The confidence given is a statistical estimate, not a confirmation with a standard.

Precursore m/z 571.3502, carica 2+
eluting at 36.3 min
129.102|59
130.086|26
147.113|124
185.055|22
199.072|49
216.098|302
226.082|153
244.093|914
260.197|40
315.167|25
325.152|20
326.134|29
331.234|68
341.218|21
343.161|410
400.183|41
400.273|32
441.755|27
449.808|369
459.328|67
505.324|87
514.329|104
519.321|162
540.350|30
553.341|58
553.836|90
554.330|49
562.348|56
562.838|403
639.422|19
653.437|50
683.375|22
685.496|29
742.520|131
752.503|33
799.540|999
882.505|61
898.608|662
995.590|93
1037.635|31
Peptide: NEVGGLIKALK
Confidence: high, 99%
Next best: none close
Calculated mass: 1140.6867 Da; Precursor error: -0.7 ppm; Intensity explained: 90%; Residues the ladder does not order: none
Peak annotations: 129.102 [y_1-H2O] | 130.086 [y_1-NH3] | 147.113 [y_1] | 216.098 [a_2] | 226.082 [b_2-H2O] | 244.093 [b_2] | 260.197 [y_2] | 315.167 [a_3] | 325.152 [b_3-H2O] | 326.134 [b_3-NH3] | 331.234 [y_3] | 341.218 [GGLI internal] | 343.161 [b_3] | 400.183 [b_4] | 400.273 [y_8^2] | 441.755 [b_9^2] | 449.808 [y_9^2] | 459.328 [y_4] | 505.324 [y_10-H2O^2] | 514.329 [y_10^2] | 562.348 [parent-H2O^2] | 562.838 [parent-NH3^2] | 683.375 [b_7] | 685.496 [y_6] | 742.520 [y_7] | 799.540 [y_8] | 882.505 [b_9] | 898.608 [y_9] | 995.590 [b_10]

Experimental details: The experiment used HCD for fragmentation. Source: synthetic peptides.